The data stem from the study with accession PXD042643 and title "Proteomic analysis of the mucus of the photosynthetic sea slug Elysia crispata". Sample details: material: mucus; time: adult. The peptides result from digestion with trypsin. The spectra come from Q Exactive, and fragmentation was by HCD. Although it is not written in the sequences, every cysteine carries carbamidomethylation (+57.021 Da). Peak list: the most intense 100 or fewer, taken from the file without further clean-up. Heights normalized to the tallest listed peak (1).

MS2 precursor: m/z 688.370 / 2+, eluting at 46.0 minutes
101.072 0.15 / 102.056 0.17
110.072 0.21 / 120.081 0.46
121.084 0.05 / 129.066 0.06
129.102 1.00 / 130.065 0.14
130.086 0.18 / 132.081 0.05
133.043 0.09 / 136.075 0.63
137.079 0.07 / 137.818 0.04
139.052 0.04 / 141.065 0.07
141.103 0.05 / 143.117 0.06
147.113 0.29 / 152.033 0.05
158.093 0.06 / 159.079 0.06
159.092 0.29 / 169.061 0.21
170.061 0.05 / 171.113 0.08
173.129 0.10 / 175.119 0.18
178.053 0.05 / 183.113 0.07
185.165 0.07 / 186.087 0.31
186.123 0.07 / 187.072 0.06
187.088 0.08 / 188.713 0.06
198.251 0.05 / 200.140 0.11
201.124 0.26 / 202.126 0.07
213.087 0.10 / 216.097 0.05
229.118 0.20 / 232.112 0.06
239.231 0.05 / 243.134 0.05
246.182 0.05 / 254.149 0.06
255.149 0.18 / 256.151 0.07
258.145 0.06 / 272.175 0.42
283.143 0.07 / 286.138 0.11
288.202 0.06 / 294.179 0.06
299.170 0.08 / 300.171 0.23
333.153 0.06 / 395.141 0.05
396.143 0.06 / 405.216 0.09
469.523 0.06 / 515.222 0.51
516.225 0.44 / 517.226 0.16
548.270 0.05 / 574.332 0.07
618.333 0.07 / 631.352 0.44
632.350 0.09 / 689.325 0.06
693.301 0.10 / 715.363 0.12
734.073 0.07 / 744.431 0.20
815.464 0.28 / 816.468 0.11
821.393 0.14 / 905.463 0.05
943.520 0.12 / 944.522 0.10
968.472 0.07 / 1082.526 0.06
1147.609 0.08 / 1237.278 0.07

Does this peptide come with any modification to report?
Negative.

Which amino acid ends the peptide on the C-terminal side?
R, that is, arginine.

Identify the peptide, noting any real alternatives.
* VEGFQALGGTGALR | confident, 99%

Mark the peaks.
101.07 = Q immonium | 102.06 = E immonium | 120.08 = F immonium | 121.08 = F immonium 13C | 158.09 = y1-NH3+ | 175.12 = y1+ | 201.12 = a2+ | 202.13 = a2+ 13C | 216.10 = GGT internal | 229.12 = b2+ | 258.15 = a3+ | 286.14 = b3+ | 288.20 = y2+ | 299.17 = ALGG internal | 333.15 = GFQ internal | 574.33 = y6+ | 631.35 = y7+ | 632.35 = y7+ 13C | 744.43 = y8+ | 815.46 = y9+ | 816.47 = y9+ 13C | 943.52 = y10+ | 944.52 = y10+ 13C | 1147.61 = y12+

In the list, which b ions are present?
b2 and b3.

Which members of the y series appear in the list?
y1, y2, y6, y7, y8, y9, y10 and y12.

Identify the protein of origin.
Aspartate aminotransferase (RRG08_034742, A0AAE0Y369), residues 100 to 113.

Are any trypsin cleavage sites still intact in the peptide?
Missed sites: 0.